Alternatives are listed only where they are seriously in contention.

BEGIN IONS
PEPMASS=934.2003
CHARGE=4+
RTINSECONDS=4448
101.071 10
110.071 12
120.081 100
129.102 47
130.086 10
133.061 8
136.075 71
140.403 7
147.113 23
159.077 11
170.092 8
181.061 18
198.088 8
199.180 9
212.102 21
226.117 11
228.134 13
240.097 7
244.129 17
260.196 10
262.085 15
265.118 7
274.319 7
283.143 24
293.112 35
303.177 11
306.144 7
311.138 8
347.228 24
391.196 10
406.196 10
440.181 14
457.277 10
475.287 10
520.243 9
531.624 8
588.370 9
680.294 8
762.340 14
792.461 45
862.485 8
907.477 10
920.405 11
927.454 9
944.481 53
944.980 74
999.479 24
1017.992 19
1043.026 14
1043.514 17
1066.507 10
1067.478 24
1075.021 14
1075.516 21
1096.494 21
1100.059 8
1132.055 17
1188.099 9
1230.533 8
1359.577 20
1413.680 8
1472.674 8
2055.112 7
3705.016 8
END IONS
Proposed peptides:
1. FN(+0.98)KDQQSAFYEILNM(+15.99)PNLNEEQRN(+0.98)GFIQSLK, fairly confident
Elemental formula: C164H249N43O55S
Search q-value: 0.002
From protein: Immunoglobulin G-binding protein A (spa, P38507)
Precursor neutral mass: 3732.772 Da
Order not shown by the fragments: F1-K3, D4-Q6, S7-A8, P16-R23, G25-F26
Ion assignments: {"101.071": "imm. Q", "120.081": "imm. F", "129.102": "y1-H2O", "130.086": "y1-NH3", "136.075": "imm. Y", "147.113": "y1", "159.077": "int(SA)", "212.102": "int(PN)", "228.134": "int(LN)", "244.129": "int(N(+0.98)K)", "260.196": "y2", "262.085": "int(NM(+15.99))", "265.118": "int(YE-CO)", "283.143": "int(FY-CO)", "293.112": "int(YE)", "306.144": "int(SAF)", "311.138": "int(FY)", "347.228": "y3", "391.196": "b3", "406.196": "int(YEI)", "440.181": "int(FYE)", "457.277": "y4-H2O", "475.287": "y4", "588.370": "y5", "680.294": "b11++", "762.340": "b6", "792.461": "y7", "907.477": "y8", "920.405": "b8", "944.481": "y16++", "944.980": "y16++ isotope", "1017.992": "y17++", "1043.026": "y18-CH4SO++", "1066.507": "y18-NH3++", "1067.478": "b9", "1075.021": "y18++", "1075.516": "y18++ isotope", "1188.099": "y20++", "1230.533": "b10", "1359.577": "b11", "1472.674": "b12"}

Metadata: Source species: Mus musculus. Sample conditions: strain: Fh1-/- clone 1 cell line; material: cells; genotype: Fh1 knockout; treatment: normal IgG pull-down; time: 48 hours culture; extract: RIME immunoprecipitation, on-bead tryptic digest. Proteolysis was carried out with trypsin. Setup: Q Exactive HF, HCD.